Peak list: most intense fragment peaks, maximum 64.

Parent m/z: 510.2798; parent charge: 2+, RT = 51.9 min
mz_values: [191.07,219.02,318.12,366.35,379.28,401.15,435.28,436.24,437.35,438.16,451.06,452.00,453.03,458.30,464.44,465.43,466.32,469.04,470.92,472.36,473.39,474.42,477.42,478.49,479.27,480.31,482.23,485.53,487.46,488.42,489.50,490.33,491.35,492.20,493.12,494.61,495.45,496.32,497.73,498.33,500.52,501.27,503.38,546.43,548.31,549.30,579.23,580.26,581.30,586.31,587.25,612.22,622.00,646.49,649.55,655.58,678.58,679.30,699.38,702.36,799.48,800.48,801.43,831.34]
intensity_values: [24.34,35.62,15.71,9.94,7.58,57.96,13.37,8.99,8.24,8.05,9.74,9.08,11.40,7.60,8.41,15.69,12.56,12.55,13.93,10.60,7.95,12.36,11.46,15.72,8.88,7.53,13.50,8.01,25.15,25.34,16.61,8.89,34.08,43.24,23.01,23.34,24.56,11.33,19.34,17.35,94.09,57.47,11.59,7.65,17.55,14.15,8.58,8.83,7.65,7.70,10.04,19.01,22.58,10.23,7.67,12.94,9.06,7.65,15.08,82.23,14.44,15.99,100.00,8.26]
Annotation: y(4) = 472.36, y(5) +D = 587.25, y(6) +N[Deamidated] = 702.36, y(7) +V = 801.43, b(2) +AF = 219.02, b(3) +V = 318.12, a(2) = 191.07, y(3) or y(7)++ = 401.15, precursor-H2O++ = 501.27
Shortlist:
* AFVN[Deamidated]DAILR [98%]
PTMs: deamidation on N4
Molecular formula: C46H74N12O14
Calculated monoisotopic mass: 1018.5447 Da
Explained intensity: 32%
Bond coverage: 4 of 8
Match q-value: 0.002
Source protein: Glycoside hydrolase 123 catalytic domain-containing protein (CD630_25470, Q182N4)
Residues: 99-107
Protein's organism: Clostridioides difficile
Stretches of unproven order: A1-F2, A6-R9

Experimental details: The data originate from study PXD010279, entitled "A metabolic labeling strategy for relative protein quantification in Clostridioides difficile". Sample source (organism): Clostridioides difficile 630. Cytosolic protein from sonicated cells, 14N sample mixed 1:1 with 15N heavy standard, SDS-PAGE with 10 gel slices, in-gel trypsin digestion, iRT peptides; nanoLC C18 80 min gradient, LTQ Orbitrap Velos Pro, top-20 DDA. Recorded for this sample: strain: 630Δerm; material: cells; extract: cytosolic protein fraction; medium: brain heart infusion (BHI) complex medium; time: early stationary phase; internal standard: 15N-labelled cells grown on 15N-CDCM. Digested with trypsin. Data were collected with CID fragmentation on LTQ Orbitrap Velos. Fragments were measured at unit resolution, so match them within 0.5 m/z.